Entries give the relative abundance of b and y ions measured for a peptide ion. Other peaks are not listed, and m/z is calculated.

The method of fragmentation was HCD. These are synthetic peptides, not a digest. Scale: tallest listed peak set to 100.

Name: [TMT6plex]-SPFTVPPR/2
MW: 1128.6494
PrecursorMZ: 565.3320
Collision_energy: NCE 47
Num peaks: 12
175.119 89 y1
272.172 23 y2
317.202 100 b1
369.224 88 y3
414.255 3 b2
468.293 15 y4
561.323 49 b3
569.341 14 y5
662.371 72 b4
716.409 8 y6
761.440 12 b5
813.462 20 y7

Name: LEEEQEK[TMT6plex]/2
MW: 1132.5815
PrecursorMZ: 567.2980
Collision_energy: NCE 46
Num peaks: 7
243.134 64 b2
372.177 5 b3
376.276 100 y1
505.318 61 y2
633.377 20 y3
762.419 13 y4
891.462 5 y5

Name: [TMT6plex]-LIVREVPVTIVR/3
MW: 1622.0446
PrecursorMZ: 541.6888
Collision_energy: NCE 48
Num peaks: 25
175.119 100 y1
274.187 11 y2
342.724 2 y6 2+
343.254 63 b1
356.258 31 b4 2+
387.271 8 y3
420.779 30 b5 2+
456.338 85 b2
470.313 36 b6 2+
488.319 25 y4
518.839 23 b7 2+
555.407 29 b3
568.374 22 b8 2+
584.364 2 y10 2+
587.388 18 y5
618.898 12 b9 2+
640.906 2 y11 2+
675.440 1 b10 2+
684.440 57 y6
783.509 14 y7
840.550 2 b5
912.551 11 y8
939.619 3 b6
1036.672 3 b7
1167.721 1 y10